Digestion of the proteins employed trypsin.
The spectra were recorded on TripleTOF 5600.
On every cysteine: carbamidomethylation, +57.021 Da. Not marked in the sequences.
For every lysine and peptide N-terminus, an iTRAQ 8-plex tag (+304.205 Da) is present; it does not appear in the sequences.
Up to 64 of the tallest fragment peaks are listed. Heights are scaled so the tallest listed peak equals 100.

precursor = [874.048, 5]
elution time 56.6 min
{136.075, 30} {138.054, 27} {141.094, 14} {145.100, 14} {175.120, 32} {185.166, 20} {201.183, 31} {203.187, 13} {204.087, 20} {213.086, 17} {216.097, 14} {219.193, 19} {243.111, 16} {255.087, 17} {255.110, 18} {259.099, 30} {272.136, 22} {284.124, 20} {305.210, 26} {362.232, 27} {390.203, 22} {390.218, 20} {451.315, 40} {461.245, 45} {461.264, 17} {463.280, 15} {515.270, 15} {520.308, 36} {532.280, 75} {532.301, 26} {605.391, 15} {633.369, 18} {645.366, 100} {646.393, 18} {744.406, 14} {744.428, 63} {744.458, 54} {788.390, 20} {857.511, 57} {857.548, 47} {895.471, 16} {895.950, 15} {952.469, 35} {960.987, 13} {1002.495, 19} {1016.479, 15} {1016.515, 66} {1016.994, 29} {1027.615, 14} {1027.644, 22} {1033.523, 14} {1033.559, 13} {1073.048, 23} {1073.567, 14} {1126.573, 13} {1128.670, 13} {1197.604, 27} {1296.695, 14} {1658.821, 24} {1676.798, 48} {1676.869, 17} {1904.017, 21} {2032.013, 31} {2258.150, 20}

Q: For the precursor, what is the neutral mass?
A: 4365.204 Da, which is the difference m/z − 1.00728 multiplied by 5.

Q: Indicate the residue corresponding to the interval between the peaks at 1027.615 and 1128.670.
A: Delta = 101.055; match: threonine (T) (residue mass 101.048).

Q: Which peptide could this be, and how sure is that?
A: {"GTGIGGGNDEREQTLNQLLTEMDGFEGNTGIIVIAATNR": "near certain"}

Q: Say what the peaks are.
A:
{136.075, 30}[?] {138.054, 27}[?] {141.094, 14}[?] {145.100, 14}[?] {175.120, 32}[y1] {185.166, 20}[?] {201.183, 31}[?] {203.187, 13}[?] {204.087, 20}[?] {213.086, 17}[?] {216.097, 14}[internal NT] {219.193, 19}[?] {243.111, 16}[?] {255.087, 17}[?] {255.110, 18}[?] {259.099, 30}[?] {272.136, 22}[y2-NH3] {284.124, 20}[?] {305.210, 26}[whole tag] {362.232, 27}[b1] {390.203, 22}[y3] {390.218, 20}[?] {451.315, 40}[?] {461.245, 45}[y4] {461.264, 17}[?] {463.280, 15}[b2] {515.270, 15}[?] {520.308, 36}[b3] {532.280, 75}[y5] {532.301, 26}[?] {605.391, 15}[?] {633.369, 18}[?] {645.366, 100}[y6] {646.393, 18}[?] {744.406, 14}[?] {744.428, 63}[y7] {744.458, 54}[?] {788.390, 20}[b13++] {857.511, 57}[y8] {857.548, 47}[?] {895.471, 16}[?] {895.950, 15}[?] {952.469, 35}[b16++] {960.987, 13}[?] {1002.495, 19}[?] {1016.479, 15}[b9-NH3] {1016.515, 66}[b17++] {1016.994, 29}[?] {1027.615, 14}[y10] {1027.644, 22}[?] {1033.523, 14}[b9] {1033.559, 13}[?] {1073.048, 23}[b18++] {1073.567, 14}[?] {1126.573, 13}[?] {1128.670, 13}[y11] {1197.604, 27}[?] {1296.695, 14}[?] {1658.821, 24}[b14-H2O] {1676.798, 48}[b14] {1676.869, 17}[?] {1904.017, 21}[?] {2032.013, 31}[b17] {2258.150, 20}[b19]

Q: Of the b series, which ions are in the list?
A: b1, b2, b3, b9, b13, b14, b16, b17, b18 and b19.